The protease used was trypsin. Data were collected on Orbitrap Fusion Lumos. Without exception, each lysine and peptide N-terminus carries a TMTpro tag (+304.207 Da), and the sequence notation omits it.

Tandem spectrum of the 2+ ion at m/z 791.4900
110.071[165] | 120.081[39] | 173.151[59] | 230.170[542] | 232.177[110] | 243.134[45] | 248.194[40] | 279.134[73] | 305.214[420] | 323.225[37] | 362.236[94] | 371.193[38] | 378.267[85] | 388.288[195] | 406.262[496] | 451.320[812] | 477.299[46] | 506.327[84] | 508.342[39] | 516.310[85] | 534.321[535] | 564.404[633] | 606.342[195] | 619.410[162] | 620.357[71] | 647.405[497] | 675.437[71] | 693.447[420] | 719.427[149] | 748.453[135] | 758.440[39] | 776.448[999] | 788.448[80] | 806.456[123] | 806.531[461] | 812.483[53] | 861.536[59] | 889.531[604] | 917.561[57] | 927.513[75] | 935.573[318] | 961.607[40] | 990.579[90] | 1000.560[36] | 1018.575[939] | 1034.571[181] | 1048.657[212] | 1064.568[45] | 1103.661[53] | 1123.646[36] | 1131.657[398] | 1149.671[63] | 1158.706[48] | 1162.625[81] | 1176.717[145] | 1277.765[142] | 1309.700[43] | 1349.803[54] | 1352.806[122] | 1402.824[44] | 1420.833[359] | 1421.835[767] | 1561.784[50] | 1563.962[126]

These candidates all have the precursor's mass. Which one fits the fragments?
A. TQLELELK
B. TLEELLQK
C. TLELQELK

A, that is, TQLELELK. Totals of matched b and y ions: 14 for A, 4 for B and 8 for C.

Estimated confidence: 0.99
Ion assignments: 243.134 [internal LE] | 305.214 [tag ion] | 371.193 [internal QLE] | 378.267 [a1] | 406.262 [b1] | 451.320 [y1] | 506.327 [a2] | 516.310 [b2-H2O] | 534.321 [b2] | 564.404 [y2] | 619.410 [a3] | 647.405 [b3] | 675.437 [y3-H2O] | 693.447 [y3] | 748.453 [a4] | 758.440 [b4-H2O] | 776.448 [b4] | 806.531 [y4] | 861.536 [a5] | 889.531 [b5] | 917.561 [y5-H2O] | 935.573 [y5] | 990.579 [a6] | 1000.560 [b6-H2O] | 1018.575 [b6] | 1048.657 [y6] | 1103.661 [a7] | 1131.657 [b7] | 1158.706 [y7-H2O] | 1176.717 [y7]